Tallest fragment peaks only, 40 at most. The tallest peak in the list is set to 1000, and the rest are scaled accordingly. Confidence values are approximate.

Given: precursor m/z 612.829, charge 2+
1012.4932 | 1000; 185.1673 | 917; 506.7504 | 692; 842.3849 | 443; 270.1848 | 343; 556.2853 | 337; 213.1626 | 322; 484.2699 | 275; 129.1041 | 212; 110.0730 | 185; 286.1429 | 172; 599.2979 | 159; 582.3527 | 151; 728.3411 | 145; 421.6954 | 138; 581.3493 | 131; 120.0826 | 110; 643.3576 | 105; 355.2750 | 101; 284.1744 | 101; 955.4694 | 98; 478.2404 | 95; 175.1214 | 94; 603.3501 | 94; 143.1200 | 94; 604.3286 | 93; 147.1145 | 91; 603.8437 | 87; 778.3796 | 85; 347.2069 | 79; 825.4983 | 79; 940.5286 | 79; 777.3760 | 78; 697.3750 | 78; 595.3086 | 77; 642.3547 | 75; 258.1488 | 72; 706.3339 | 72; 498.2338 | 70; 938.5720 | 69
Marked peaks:
- 1012.4932: y9
- 185.1673: a2
- 506.7504: y9²⁺
- 842.3849: y7
- 270.1848: b3
- 556.2853: y10²⁺
- 213.1626: b2
- 484.2699: y4
- 110.0730: immonium H
- 599.2979: y5
- 728.3411: y6
- 421.6954: y7²⁺
- 955.4694: y8
- 478.2404: y8²⁺
- 175.1214: y1
- 347.2069: y3
- 498.2338: y9-NH3²⁺
Putative peptide: LVGLNEDHATR
ID confidence: 0.99
Modifications: none; Molecular formula: C51H85N17O18; Theoretical neutral mass: 1223.6258 Da; Intensity explained: 70%; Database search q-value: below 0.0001; Observed mass: 1223.643 Da

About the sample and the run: Sample conditions: material: bacterial cells; medium: meat simulation medium; time: exponential growth phase. Proteins were proteolysed with trypsin. Instrument used: Q Exactive HF-X. Fragmentation used: HCD.